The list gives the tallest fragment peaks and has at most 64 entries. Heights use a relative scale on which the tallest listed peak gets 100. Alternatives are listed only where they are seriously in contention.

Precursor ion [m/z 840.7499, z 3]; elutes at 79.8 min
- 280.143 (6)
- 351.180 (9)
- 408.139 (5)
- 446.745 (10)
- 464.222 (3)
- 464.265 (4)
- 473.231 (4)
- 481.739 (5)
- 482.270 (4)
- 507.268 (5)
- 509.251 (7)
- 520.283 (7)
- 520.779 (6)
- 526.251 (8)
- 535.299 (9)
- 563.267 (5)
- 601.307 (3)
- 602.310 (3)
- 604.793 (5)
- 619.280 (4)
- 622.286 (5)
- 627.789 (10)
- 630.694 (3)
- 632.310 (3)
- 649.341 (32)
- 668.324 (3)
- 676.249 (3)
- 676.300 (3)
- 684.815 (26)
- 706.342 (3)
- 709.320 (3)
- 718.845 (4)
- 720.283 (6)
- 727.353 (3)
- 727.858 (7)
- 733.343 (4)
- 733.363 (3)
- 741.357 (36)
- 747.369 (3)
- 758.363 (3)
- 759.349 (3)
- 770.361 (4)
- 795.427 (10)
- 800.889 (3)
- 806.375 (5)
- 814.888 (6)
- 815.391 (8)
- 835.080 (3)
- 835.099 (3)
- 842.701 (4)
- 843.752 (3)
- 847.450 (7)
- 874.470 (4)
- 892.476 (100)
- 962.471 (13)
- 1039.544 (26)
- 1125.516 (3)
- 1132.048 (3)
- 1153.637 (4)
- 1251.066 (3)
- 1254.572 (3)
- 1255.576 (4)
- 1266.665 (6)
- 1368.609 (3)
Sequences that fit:
1) AAHALANPTDYENLFPGLVDTYK: secure
PTMs: none
Molecular formula: C115H170N28O36
Calculated monoisotopic mass: 2519.2333 Da
Error: -2.1 ppm
Matched intensity: 78%
Cleavages seen: 14 of 22
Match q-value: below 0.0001
Precursor neutral mass: 2519.228 Da
Fragment ions: 526.25 [y4], 795.43 [y7], 892.48 [y8], 446.75 [y8(2+)], 1039.54 [y9], 520.28 [y9(2+)], 1266.67 [y11], 280.14 [b3], 351.18 [b4], 464.27 [b5], 535.30 [b6], 649.34 [b7], 847.45 [b9], 962.47 [b10], 481.74 [b10(2+)], 1125.52 [b11], 563.27 [b11(2+)], 1254.57 [b12], 627.79 [b12(2+)], 1368.61 [b13], 684.82 [b13(2+)], 741.36 [b14(2+)], 814.89 [b15(2+)], 874.47 [y8-18], 632.31 [b7-17], 473.23 [b10-17(2+)], 619.28 [b12-17(2+)], 676.30 [b13-17(2+)], 806.38 [b15-17(2+)], 835.08 [p-17(3+)], 408.14 [int(DYE)], 720.28 [int(PTDYEN)], 815.39 [b15(2+) iso1], 1255.58 [b12 iso1]

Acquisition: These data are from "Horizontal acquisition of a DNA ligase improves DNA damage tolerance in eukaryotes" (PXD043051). Organism(s): Adineta vaga. Recorded for this sample: material: whole animal soluble protein extract. Peptides were generated by digestion with trypsin. The peptides were measured on timsTOF Pro.